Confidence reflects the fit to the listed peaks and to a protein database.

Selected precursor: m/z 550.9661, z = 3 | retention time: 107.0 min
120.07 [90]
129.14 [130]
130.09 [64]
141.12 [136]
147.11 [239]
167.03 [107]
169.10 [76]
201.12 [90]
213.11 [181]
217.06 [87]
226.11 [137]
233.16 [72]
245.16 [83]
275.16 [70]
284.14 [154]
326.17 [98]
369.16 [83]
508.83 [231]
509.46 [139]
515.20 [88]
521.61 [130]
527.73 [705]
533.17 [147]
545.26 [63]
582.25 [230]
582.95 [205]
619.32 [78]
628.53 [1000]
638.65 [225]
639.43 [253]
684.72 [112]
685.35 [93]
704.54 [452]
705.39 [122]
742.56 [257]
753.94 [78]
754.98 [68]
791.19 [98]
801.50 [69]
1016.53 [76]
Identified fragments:
120.07,immonium F
129.14,y1-H2O
147.11,y1
226.11,b3-H2O
284.14,y4^2+
508.83,y8^2+
545.26,prec-H2O^3+
582.25,y9^2+
704.54,y11^2+
753.94,y12^2+
1016.53,y8
Putative peptide: GSVMLFPVRPC[Carbamidomethyl]LFK
ID confidence: confident, 99%
Runners-up: none close
Chemical formula: C77H123N19O17S2; Bonds covered: 6 of 13; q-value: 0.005; From protein: tRNA (34-2'-O)-methyltransferase regulator WDR6 (Wdr6, Q99ME2); Residues: 513-526

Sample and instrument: The sample was sourced from Mus musculus. Experimental condition: material: foetal testis; time: embryonic day 16.5; genotype: Spocd1 HA-tagged (Spocd1HA/+); treatment: benzonase; extract: anti-HA immunoprecipitation. The digest was prepared with trypsin. Instrument and fragmentation method: Orbitrap Fusion Lumos, HCD. Fragment m/z values are accurate only to about 0.5.